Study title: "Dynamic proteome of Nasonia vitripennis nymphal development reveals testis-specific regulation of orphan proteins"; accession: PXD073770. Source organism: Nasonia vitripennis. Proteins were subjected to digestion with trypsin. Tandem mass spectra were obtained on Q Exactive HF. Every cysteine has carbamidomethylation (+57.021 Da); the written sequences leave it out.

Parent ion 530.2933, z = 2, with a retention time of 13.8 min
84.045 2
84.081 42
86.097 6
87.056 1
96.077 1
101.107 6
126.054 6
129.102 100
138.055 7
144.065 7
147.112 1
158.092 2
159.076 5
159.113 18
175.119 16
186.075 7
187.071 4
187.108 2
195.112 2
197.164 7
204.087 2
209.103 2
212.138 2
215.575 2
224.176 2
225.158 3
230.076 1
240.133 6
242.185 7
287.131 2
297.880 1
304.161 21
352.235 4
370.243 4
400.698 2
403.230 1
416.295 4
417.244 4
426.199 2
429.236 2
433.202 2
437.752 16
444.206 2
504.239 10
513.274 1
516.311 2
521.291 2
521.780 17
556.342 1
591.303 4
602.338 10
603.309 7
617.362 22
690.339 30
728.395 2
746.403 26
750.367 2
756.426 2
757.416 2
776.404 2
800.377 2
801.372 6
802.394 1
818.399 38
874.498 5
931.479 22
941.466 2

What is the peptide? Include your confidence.
KLQSVAEER, 0.99

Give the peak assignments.
y1 +R = 175.119; y2 +E = 304.161; y3 +E = 433.202; y4 +A = 504.239; y5 +V = 603.309; y6 +S = 690.339; y7 +Q = 818.399; y8 +L = 931.479; b2 +KL = 242.185; b3 +Q = 370.243; b5 +SV = 556.342; b7 +AE = 756.426; y1-17 = 158.092; y2-17 = 287.131; y7-17 = 801.372; y7-18^2 = 400.698; b2-18 = 224.176; b2-17 = 225.158; b3-18 = 352.235; a1 = 101.107; prec-18^2 = 521.291; prec-17^2 = 521.780; Imm-E-18 = 84.045; Imm-K-17 = 84.081; Imm-L/I = 86.097